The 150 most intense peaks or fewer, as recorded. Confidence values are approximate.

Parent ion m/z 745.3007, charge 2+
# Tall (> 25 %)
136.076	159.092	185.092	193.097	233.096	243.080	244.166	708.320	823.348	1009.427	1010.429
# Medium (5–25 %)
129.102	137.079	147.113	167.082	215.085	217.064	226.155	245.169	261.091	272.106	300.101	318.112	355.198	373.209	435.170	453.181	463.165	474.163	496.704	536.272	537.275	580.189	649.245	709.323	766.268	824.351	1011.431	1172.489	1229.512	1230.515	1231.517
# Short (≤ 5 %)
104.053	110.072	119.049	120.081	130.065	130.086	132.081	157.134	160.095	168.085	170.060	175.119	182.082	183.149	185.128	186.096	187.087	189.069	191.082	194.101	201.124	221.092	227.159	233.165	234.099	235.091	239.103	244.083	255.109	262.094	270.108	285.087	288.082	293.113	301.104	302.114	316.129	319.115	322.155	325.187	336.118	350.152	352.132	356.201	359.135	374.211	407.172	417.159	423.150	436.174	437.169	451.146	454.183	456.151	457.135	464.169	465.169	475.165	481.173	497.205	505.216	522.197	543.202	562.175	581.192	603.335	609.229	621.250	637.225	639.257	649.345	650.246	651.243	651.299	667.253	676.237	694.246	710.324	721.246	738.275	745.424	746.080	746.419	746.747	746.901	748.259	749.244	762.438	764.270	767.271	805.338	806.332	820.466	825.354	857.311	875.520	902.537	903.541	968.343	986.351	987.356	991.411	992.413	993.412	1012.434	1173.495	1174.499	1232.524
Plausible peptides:
* EMGYWDGDYEPK	99%
Chemical formula: C67H88N14O23S
Calculated mass: 1488.5867 Da
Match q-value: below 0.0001
Order not shown by the fragments: E1-M2
Fragment matches: 104.053 is immonium M, 129.102 is y1-H2O+, 130.086 is y1-NH3+, 136.076 is immonium Y, 137.079 is immonium Y M+1, 147.113 is y1+, 159.092 is immonium W, 160.095 is immonium W M+1, 189.069 is int. MG, 193.097 is int. GY-CO, 194.101 is int. GY-CO M+1, 221.092 is int. GY, 226.155 is y2-H2O+, 227.159 is y2-H2O+ M+1, 233.096 is a2+, 234.099 is a2+ M+1, 243.080 is b2-H2O+, 244.083 is b2-H2O+ M+1, 244.166 is y2+, 245.169 is y2+ M+1, 261.091 is b2+, 262.094 is b2+ M+1, 288.082 is int. DGD, 293.113 is int. YE, 300.101 is b3-H2O+, 301.104 is b3-H2O+ M+1, 302.114 is int. WD, 318.112 is b3+, 319.115 is b3+ M+1, 322.155 is int. YW-CO, 336.118 is int. GDY, 350.152 is int. YW, 352.132 is int. MGY, 355.198 is y3-H2O+, 356.201 is y3-H2O+ M+1, 359.135 is int. WDG, 373.209 is y3+, 374.211 is y3+ M+1, 407.172 is int. GYW, 451.146 is int. DGDY, 453.181 is a4+, 454.183 is a4+ M+1, 463.165 is b4-H2O+, 464.169 is b4-H2O+ M+1, 474.163 is int. WDGD, 475.165 is int. WDGD M+1, 481.173 is b4+, 496.704 is y8-NH3++, 497.205 is y8-NH3++ M+1, 505.216 is y8++, 522.197 is int. GYWD, 536.272 is y4+, 537.275 is y4+ M+1, 639.257 is a5+, 649.245 is b5-H2O+, 650.246 is b5-H2O+ M+1, 651.299 is y5+, 667.253 is b5+, 708.320 is y6+, 709.323 is y6+ M+1, 710.324 is y6+ M+2, 764.270 is b6-H2O+, 805.338 is y7-H2O+, 823.348 is y7+, 824.351 is y7+ M+1, 825.354 is y7+ M+2, 991.411 is y8-H2O+, 992.413 is y8-H2O+ M+1, 993.412 is y8-H2O+ M+2, 1009.427 is y8+, 1010.429 is y8+ M+1, 1011.431 is y8+ M+2, 1012.434 is y8+ M+3, 1172.489 is y9+, 1173.495 is y9+ M+1, 1174.499 is y9+ M+2, 1229.512 is y10+, 1230.515 is y10+ M+1, 1231.517 is y10+ M+2, 1232.524 is y10+ M+3

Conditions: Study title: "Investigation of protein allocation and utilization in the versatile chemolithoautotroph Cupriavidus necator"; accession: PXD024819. Organism: Cupriavidus necator H16. Sample conditions: strain: H16 (DSM 428); genome: GCA_000009285.2; material: whole cells; setting: chemostat steady state; medium: minimal medium, ammonium limitation (fructose carbon source); dilution rate: 0.25 per hour. Digested with trypsin. Data were collected with HCD fragmentation on Q Exactive HF.